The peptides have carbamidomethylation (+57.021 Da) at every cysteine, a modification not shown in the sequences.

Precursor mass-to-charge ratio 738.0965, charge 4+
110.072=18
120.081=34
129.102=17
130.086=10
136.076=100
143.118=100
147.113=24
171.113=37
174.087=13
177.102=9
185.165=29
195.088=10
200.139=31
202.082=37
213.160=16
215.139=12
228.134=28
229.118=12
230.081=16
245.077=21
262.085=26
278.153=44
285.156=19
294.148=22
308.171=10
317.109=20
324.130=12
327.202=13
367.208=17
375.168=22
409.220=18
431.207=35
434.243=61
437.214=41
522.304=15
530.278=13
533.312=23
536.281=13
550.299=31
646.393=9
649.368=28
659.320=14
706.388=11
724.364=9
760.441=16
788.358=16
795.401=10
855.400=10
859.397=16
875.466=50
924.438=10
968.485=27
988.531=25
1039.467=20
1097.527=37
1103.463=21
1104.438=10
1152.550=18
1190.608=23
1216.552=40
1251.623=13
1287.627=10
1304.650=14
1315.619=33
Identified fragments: y1 +K 147.113, y2 +M(+15.99) 294.148, y3 +H 431.207, y4 +V 530.278, y5 +E 659.320, y6 +E 788.358, y7 +A 859.397, y9 +DE 1103.463, y10 +L 1216.552, y11 +V 1315.619, b4 437.214, b5 +I 550.299, b6 +V 649.368, b7 +G 706.388, b9 +FD 968.485, b10 +E 1097.527, y1-H2O 129.102, y1-NH3 130.086, y3-CH4SO 367.208, y6-CH4SO 724.364, y7-CH4SO 795.401, y8-CH4SO 924.438, y9-CH4SO 1039.467, y10-CH4SO 1152.550, y11-CH4SO 1251.623, a2 215.139, a4 409.220, a5 522.304, int. GHI 308.171, int. EGH 324.130, int. NIV 327.202, int. M(+15.99)NI 375.168, Imm-H 110.072, Imm-F 120.081, Imm-Y 136.076
Shortlist:
  IEGHIVGFDEYM(+15.99)NIVLDEAEEVHM(+15.99)K: near certain, 99%
Modifications: oxidation on M12 and oxidation on M24
Chemical formula: C129H197N31O44S2
Calculated monoisotopic mass: 2948.3572 Da
Mass error: -0.1 ppm
Backbone bonds with an ion: 16 of 24
Observed mass: 2948.357 Da

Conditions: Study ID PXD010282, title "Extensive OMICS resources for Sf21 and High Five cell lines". The study covers Spodoptera frugiperda and Trichoplusia ni. Conditions of this sample: strain: Sf21; material: cells; extract: tryptic peptides, high pH reversed-phase prefractionated; method: MaxQuant Andromeda peak list, HCD FTMS. Enzymatic digestion was performed using trypsin. Note that fragments of known charge are reported as if singly charged.